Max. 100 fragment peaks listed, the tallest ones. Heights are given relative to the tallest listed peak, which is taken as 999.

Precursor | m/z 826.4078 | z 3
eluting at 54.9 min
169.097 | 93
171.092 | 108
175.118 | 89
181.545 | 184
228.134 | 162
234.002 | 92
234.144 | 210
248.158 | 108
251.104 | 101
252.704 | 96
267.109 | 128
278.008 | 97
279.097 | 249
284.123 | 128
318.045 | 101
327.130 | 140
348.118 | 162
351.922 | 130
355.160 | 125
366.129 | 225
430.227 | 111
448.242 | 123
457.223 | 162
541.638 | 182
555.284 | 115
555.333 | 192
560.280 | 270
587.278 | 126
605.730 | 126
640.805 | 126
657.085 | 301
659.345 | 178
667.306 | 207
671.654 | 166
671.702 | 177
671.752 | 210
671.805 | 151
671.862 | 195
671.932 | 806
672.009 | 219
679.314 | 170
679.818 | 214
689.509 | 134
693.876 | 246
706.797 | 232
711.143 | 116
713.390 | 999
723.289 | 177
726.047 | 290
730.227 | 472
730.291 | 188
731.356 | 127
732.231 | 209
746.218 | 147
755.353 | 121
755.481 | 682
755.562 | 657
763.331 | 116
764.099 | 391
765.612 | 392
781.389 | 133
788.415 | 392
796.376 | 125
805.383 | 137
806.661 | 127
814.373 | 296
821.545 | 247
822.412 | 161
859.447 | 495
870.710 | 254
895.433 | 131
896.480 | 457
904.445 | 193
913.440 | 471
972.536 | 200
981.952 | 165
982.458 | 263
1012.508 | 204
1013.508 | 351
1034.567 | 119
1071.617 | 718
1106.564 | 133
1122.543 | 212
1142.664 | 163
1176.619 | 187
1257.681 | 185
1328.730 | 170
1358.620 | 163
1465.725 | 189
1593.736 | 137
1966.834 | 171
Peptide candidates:
1. HESAEIFVVC[+57.0215]QGFLAPDKVDSK isolated at M+1 (tentative)
2. HESAEIFVVC[+57.0215]Q[+0.9840]GFLAPDKVDSK (doubtful)
Protein match: pre-rRNA 2'-O-ribose RNA methyltransferase FTSJ3 (FTSJ3, Q8IY81)
Location: 188-209
Neutral mass: 2476.202 Da (M+1 peak)
Interpreted peaks under the best match:
| m/z | ion |
|---|---|
| 234.144 | y2 |
| 267.109 | b2 |
| 430.227 | y8++ |
| 448.242 | y4 |
| 457.223 | b8++ |
| 667.306 | b6 |
| 679.314 | b12++ |
| 679.818 | b12++ 13C |
| 788.415 | y7 |
| 814.373 | b7 |
| 859.447 | y8 |
| 895.433 | b8-H2O |
| 913.440 | b8 |
| 972.536 | y9 |
| 1012.508 | b9 |
| 1013.508 | b9 13C |
| 1176.619 | y11 |

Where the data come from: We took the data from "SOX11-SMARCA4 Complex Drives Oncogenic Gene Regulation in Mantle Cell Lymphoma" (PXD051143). The sample under study is from Homo sapiens. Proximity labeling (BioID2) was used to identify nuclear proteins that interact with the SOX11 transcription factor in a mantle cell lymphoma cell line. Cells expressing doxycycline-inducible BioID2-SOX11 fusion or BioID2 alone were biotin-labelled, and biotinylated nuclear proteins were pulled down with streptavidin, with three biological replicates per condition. Sample conditions: strain: JVM2; material: nuclear protein extract; genotype: BioID2 only (control); treatment: doxycycline 0.1 ug/mL and biotin 50 uM; time: 24 h; extract: streptavidin pull-down of biotinylated proteins. Digestion enzyme: trypsin. Instrument used: Orbitrap Fusion Lumos. Fragmentation used: HCD.